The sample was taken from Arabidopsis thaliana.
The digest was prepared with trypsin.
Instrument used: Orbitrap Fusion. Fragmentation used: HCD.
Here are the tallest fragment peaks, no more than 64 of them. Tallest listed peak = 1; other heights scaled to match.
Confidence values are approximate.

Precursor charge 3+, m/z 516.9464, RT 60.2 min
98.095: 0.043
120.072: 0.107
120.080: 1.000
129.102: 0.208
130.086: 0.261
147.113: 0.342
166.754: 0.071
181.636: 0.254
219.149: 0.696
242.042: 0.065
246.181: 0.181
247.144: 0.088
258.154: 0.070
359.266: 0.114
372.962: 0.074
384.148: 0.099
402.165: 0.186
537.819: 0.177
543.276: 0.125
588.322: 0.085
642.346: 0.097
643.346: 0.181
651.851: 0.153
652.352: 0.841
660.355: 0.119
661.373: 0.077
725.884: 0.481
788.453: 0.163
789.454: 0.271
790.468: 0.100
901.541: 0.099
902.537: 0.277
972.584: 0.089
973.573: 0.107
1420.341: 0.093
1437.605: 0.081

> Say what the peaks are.
120.080,F immonium
129.102,y1-18
130.086,y1-17
147.113,y1
219.149,a2
246.181,y2
247.144,b2
359.266,y3
642.346,y6-18
643.346,y13-17^2
651.851,y13^2
660.355,y6
788.453,y7
901.541,y8
972.584,y9

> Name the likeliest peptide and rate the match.
VFGGDTAIKEGDLVK (99%)

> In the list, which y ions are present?
y1, y2, y3, y6, y7, y8, y9 and y13.

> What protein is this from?
ATP synthase subunit alpha, mitochondrial (ATPA, P92549), residues 77 to 91 (other genes whose proteins hold it: 6).

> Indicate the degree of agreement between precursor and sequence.
-1.4 ppm, based on a calculated m/z of 516.9471.